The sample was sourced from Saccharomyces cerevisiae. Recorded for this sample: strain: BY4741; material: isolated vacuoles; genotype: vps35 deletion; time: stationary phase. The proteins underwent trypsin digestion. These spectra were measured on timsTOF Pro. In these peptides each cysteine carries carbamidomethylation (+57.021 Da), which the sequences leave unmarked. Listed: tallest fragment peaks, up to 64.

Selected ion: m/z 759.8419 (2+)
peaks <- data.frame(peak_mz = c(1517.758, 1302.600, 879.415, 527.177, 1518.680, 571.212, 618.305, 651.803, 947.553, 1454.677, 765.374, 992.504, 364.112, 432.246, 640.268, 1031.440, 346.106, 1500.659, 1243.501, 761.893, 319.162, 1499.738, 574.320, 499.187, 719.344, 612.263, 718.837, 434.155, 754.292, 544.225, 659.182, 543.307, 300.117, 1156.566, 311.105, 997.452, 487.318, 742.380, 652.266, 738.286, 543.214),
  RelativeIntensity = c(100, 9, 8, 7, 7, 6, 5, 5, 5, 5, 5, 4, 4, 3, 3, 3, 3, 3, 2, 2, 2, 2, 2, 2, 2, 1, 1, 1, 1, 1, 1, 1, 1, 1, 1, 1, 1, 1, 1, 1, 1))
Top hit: DTM[+15.9949]YLNFGELGDK, 0.99
Chemical formula: C66H99N15O24S
Calculated monoisotopic mass: 1517.6708 Da
Matched intensity: 32%
Bonds covered: 8 of 12
Protein's organism: Saccharomyces cerevisiae
Precursor neutral mass: 1517.669 Da
Residues the ladder does not order: D1-T2, G8-E9, G11-K13
Labelled peaks: 300.117 b(3)-CH4SO, 319.162 y(3), 346.106 b(3)-H2O, 364.112 b(3), 432.246 y(4), 499.187 a(4), 527.177 b(4), 618.305 y(6), 640.268 b(5), 651.803 y(11)++, 765.374 y(7), 879.415 y(8), 992.504 y(9), 1302.600 y(11), 1518.680 p